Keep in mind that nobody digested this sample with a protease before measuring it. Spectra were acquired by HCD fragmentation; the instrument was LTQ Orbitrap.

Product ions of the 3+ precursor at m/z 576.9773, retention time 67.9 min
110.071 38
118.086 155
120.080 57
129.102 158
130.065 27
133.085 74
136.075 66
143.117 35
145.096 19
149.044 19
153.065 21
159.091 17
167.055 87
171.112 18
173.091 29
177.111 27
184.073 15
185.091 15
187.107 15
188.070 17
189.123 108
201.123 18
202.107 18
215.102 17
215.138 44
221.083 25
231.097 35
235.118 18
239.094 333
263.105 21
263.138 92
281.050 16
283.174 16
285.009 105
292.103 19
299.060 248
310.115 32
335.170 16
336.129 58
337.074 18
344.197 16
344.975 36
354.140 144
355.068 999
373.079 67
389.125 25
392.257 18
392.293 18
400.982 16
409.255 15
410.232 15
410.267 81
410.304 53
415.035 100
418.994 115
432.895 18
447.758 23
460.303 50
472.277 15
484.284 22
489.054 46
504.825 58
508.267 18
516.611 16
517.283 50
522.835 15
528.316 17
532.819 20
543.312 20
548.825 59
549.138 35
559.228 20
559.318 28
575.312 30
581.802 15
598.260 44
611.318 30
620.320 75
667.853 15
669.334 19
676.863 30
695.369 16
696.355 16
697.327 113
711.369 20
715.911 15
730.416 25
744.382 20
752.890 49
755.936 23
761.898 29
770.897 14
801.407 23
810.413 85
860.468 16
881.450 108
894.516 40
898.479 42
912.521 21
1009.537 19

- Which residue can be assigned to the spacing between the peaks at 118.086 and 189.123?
  Spacing 71.037 -> alanine (A), residue mass 71.037.

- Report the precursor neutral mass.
  1727.910 Da, from (m/z − 1.00728) × 3.

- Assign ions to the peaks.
  118.086 is y1 +V; 189.123 is y2 +A; 354.140 is b3 +DTH; 598.260 is b5 +PF; 697.327 is b6 +V; 810.413 is b7 +I; 881.450 is b8 +A; 1009.537 is b9 +K; 620.320 is b11^2+ +TE; 676.863 is b12^2+ +L; 770.897 is b14^2+ +ST; 171.112 is y2-H2O; 472.277 is y5-H2O; 336.129 is b3-H2O; 611.318 is b11-H2O^2+; 667.853 is b12-H2O^2+; 711.369 is b13-H2O^2+; 761.898 is b14-H2O^2+; 669.334 is a6; 344.197 is internal-PFV; 528.316 is internal-PFVIA; 110.071 is immonium H; 120.080 is immonium F

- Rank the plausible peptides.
  DTHPFVIAKTELSTAV
Est. probability: 0.99
Other possibilities: n/a

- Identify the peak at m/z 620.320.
  For m/z 620.320, the assignment is b11^2+: the first 11 residues (DTHPFVIAKTE), charge 2+.

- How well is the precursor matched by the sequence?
  m/z (calc) = 576.9771; error = +0.4 ppm.

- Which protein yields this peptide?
  Versican core protein (VCAN, P13611), residues 1450 to 1465.

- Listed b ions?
  b3, b5, b6, b7, b8, b9, b11, b12 and b14.